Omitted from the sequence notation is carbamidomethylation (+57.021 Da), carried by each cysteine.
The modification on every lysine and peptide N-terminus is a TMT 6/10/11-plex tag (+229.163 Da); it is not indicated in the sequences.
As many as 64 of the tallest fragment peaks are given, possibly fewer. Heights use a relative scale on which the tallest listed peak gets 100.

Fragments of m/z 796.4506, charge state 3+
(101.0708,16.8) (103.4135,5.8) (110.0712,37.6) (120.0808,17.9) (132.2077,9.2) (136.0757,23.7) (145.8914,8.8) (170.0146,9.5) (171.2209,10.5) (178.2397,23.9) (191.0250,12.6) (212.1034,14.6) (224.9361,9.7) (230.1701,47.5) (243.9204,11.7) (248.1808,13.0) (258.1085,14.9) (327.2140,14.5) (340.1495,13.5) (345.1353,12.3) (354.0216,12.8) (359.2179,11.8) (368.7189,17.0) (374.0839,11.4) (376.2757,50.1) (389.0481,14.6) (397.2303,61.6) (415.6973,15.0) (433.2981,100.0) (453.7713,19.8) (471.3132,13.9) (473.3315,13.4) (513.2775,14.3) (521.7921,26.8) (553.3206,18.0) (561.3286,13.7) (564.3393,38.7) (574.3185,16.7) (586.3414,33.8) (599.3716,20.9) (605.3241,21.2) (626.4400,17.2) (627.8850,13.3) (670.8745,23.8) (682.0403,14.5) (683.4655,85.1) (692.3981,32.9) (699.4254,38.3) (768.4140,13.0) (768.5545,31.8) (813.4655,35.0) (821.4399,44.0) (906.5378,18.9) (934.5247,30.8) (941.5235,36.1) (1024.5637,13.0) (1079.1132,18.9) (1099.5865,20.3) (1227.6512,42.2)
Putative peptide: LNELNQTGQILLEQMGK, almost certain
Modifications: only the fixed ones
Formula: C98[13C]8H181N25[15N]2O32S
Calculated mass: 2386.3296 Da
Error: +0.2 ppm
Matched intensity: 41%
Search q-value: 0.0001
Protein: Utrophin (UTRN, A0ABI7X2K6)
Protein positions: 748-764
Organism: Felis catus
Ions assigned:
376.28: y1
433.30: y2
564.34: y3
692.40: y4
821.44: y5
934.52: y6
586.34: b3
699.43: b4
813.47: b5
941.52: b6
1099.59: b8
1227.65: b9
1024.56: b7-H2O
101.07: immonium Q
230.17: cleaved tag

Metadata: organism=Felis catus. Experimental condition: material: kidney medulla. Protein digestion was performed with trypsin. These spectra were measured on Orbitrap Fusion Lumos.